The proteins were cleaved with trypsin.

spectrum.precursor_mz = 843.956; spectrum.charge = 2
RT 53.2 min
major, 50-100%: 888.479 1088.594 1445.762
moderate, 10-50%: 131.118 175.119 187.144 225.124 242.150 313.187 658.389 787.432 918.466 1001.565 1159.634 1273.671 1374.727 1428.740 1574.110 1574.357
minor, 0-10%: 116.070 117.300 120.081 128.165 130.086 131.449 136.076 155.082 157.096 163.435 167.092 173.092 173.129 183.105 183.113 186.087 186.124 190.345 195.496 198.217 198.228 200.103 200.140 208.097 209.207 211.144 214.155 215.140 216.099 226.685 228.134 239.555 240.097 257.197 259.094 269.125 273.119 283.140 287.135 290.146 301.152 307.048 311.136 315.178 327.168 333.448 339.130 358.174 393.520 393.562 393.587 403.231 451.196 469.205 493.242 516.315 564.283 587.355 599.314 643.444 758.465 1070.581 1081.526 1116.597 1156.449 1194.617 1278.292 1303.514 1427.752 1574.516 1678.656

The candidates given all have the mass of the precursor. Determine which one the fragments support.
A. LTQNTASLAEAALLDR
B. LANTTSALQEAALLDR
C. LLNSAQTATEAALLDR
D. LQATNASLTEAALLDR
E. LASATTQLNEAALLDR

Candidate D. Compare the matched b and y ions: 8 for A, 7 for B, 8 for C, 17 for D and 7 for E.

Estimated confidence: near certain, 99%
Assigned peaks:
y10 1088.594
y14 1445.762
y8 888.479
y13 1374.727
b2 242.150
y12 1273.671
y11 1159.634
y9 1001.565
y1 175.119
y6 658.389
y7 787.432
b2-NH3 225.124
internal LT-CO 187.144
y14-NH3 1428.740
b3 313.187
y3 403.231
y10-H2O 1070.581
y4 516.315
y5 587.355
y14-H2O 1427.752
internal ATN 287.135
internal ATNA 358.174
y2 290.146
internal QAT 301.152
internal QA 200.103
internal TN 216.099
b6 599.314
internal NA 186.087
internal QAT-H2O 283.140
a2 214.155
internal ATN-H2O 269.125
internal AT 173.092
internal LT 215.140
y2-NH3 273.119
internal AT-H2O 155.082